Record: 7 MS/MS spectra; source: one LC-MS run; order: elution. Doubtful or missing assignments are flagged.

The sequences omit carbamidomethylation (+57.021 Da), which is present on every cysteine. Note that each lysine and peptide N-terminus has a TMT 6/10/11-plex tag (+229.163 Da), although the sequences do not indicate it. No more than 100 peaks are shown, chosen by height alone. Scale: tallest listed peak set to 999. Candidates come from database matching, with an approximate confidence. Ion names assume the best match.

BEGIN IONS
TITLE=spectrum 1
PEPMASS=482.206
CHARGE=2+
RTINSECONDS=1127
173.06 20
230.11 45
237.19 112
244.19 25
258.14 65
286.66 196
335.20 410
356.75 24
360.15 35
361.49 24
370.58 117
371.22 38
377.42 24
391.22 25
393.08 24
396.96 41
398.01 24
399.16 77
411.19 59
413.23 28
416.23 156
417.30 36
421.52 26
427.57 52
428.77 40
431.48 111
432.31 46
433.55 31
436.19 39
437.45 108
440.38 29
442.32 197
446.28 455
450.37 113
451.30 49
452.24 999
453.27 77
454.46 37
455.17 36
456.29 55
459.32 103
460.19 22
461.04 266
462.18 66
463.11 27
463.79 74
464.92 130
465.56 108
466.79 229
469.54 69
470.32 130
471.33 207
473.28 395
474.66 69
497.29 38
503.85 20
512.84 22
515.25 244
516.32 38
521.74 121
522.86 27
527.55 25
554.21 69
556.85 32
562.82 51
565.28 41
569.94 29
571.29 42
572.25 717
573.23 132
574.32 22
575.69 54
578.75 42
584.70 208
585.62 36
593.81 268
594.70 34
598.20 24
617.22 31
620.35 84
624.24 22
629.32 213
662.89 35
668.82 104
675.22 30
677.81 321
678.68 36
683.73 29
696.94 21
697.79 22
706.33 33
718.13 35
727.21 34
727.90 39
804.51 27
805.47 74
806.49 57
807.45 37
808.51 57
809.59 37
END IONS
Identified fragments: none
Best hit: no peptide assigned

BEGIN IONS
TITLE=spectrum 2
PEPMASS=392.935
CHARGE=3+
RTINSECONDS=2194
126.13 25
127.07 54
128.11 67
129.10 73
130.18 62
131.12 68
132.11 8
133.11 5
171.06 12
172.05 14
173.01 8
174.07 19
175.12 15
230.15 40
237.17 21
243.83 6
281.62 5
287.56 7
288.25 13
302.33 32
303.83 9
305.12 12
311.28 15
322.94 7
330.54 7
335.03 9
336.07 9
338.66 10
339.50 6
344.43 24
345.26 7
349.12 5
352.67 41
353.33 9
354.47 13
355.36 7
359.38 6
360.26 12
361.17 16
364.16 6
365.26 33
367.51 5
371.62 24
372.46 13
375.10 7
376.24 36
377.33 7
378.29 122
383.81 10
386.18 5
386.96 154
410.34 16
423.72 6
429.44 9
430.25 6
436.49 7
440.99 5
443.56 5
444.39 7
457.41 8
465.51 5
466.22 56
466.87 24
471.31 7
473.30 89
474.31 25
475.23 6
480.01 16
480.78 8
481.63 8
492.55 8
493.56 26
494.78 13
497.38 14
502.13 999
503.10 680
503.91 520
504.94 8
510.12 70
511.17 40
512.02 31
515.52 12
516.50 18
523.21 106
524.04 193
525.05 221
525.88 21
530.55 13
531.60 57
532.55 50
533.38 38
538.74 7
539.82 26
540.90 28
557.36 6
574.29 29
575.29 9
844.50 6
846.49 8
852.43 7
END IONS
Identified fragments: none
Best hit: unidentified

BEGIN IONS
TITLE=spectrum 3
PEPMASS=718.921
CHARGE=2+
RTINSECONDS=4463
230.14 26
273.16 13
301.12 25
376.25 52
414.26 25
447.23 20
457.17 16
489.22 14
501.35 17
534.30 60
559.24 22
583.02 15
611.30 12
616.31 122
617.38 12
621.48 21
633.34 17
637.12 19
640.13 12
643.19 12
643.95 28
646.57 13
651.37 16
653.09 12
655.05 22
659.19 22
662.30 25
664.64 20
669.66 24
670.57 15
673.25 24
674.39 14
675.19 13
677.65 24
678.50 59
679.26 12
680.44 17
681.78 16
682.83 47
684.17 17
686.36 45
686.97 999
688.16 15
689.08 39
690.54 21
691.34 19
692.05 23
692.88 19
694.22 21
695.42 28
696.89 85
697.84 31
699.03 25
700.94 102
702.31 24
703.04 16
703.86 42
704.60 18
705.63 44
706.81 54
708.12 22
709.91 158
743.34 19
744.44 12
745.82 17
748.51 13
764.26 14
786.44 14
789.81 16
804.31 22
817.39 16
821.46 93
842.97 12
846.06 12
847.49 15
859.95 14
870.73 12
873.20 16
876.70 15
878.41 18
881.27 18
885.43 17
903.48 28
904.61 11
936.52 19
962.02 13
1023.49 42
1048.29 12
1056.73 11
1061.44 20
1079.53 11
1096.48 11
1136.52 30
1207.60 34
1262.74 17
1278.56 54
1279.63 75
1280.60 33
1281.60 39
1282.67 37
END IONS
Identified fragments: [(376.25, "y1 +K"), (534.30, "y3 +SA"), (821.46, "y6 +TSV"), (1023.49, "y8 +SD"), (1136.52, "y9 +L"), (301.12, "b1 +A"), (414.26, "b2 +L"), (616.31, "b4 +SD"), (804.31, "b6 +TS"), (903.48, "b7 +V"), (702.31, "y5-H2O"), (709.91, "parent-H2O++"), (617.38, "b4 isotope"), (904.61, "b7 isotope")]
Best hit: ALSDTSVSAK
Certainty: 0.95
Matched intensity: 19%
Protein match: Retinitis pigmentosa 1-like 1 protein (Rp1l1, Q8CGM2)
Location: 543-552

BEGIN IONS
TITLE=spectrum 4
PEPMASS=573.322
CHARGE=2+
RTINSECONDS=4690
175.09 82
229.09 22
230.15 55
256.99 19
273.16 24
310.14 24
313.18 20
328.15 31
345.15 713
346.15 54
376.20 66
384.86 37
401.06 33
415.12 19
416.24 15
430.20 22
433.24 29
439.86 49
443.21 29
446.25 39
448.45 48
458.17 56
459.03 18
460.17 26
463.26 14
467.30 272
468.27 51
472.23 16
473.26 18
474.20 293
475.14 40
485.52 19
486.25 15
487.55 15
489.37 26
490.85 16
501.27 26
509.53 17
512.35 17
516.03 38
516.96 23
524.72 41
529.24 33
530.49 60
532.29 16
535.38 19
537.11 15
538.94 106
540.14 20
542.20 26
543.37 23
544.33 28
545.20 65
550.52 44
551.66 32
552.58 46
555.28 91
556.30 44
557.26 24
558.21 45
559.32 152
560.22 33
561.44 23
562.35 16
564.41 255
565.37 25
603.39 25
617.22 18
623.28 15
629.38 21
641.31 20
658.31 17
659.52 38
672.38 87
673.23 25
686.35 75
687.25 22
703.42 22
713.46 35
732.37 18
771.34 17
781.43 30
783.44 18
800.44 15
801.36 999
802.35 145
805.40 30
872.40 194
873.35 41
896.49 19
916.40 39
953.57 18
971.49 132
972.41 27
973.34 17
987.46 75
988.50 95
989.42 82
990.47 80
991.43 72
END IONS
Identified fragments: [(175.09, "y1 +R"), (460.17, "y4 +DAV"), (672.38, "y6 +VI"), (801.36, "y7 +E"), (474.20, "b2 +DE"), (686.35, "b4 +VI"), (872.40, "b6 +DA"), (971.49, "b7 +V"), (443.21, "y4-NH3"), (446.25, "a2"), (545.20, "a3"), (345.15, "y3 or b1"), (555.28, "b3-H2O or y5-H2O"), (564.41, "parent-H2O++"), (475.14, "b2 isotope"), (673.23, "y6 isotope"), (687.25, "b4 isotope"), (802.35, "y7 isotope"), (873.35, "b6 isotope"), (972.41, "b7 isotope")]
Best hit: DEVIDAVR
Certainty: 0.60

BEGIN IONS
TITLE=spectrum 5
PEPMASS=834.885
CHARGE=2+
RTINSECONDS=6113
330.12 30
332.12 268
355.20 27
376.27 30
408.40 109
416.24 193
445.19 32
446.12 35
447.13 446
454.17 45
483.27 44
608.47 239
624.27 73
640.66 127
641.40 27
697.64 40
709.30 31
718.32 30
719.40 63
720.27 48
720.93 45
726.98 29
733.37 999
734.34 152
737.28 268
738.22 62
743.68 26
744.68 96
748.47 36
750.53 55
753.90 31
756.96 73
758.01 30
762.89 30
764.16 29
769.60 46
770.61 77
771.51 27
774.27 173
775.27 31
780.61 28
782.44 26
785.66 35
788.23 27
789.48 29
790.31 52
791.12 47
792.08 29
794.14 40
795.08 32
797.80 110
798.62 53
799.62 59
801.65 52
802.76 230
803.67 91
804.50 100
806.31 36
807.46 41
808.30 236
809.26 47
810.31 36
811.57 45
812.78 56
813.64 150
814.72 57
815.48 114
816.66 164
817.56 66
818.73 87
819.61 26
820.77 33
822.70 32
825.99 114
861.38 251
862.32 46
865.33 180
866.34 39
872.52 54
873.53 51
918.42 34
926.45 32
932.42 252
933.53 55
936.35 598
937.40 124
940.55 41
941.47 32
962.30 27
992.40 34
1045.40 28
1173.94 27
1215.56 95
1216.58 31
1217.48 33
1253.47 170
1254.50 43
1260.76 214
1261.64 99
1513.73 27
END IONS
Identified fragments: none
Best hit: unassigned

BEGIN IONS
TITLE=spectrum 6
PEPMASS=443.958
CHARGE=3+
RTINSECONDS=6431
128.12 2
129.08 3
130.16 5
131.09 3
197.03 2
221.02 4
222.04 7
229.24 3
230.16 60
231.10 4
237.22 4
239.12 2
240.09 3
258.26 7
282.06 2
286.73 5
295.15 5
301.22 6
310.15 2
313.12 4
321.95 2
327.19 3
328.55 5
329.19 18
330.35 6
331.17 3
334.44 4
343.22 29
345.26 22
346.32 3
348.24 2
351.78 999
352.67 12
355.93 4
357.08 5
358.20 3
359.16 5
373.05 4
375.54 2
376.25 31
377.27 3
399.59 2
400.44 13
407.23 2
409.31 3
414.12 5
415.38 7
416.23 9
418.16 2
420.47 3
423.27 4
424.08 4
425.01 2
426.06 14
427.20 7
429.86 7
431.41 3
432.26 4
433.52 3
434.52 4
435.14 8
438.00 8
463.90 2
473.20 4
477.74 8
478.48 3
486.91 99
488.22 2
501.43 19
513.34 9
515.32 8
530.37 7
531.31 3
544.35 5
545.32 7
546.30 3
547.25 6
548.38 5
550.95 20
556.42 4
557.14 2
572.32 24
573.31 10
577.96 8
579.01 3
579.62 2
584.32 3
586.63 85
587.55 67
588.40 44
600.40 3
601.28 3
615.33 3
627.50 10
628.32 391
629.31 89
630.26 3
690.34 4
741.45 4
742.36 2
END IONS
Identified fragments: [(376.25, "y1 +K"), (351.78, "y4++ +LGR"), (628.32, "b4"), (572.32, "y3-NH3"), (377.27, "y1 isotope"), (573.31, "y3-NH3 isotope"), (629.31, "b4 isotope")]
Best hit: VLADLGRK
Certainty: 0.60

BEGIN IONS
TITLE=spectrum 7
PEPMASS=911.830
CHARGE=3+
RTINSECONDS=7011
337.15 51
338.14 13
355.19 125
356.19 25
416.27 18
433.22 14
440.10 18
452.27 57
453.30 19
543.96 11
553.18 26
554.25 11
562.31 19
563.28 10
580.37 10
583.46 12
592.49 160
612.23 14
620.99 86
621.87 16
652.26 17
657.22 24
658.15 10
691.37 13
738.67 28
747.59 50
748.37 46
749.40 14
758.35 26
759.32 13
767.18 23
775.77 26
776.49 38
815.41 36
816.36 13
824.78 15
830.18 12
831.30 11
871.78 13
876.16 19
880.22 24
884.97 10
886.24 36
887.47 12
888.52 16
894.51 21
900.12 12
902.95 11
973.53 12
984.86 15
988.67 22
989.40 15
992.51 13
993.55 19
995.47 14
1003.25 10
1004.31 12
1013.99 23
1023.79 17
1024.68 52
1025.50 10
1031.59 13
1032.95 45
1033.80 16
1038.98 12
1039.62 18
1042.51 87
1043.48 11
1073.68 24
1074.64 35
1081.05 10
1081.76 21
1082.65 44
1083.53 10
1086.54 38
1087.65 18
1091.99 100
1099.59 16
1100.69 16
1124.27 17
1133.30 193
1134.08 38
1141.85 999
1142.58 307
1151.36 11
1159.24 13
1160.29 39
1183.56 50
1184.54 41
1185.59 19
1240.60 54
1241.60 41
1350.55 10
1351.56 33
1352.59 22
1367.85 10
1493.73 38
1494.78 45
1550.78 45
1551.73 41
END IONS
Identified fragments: none
Best hit: unidentified

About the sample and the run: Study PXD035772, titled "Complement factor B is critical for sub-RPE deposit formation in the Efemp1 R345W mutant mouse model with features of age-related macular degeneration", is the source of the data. Origin (species): Mus musculus. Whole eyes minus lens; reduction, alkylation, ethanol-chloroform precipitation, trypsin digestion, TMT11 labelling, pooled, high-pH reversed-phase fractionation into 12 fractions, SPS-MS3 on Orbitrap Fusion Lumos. Protein digestion was performed with trypsin. Data were collected with CID fragmentation on Orbitrap Fusion Lumos. MS2 resolution: low (0.5 m/z tolerance).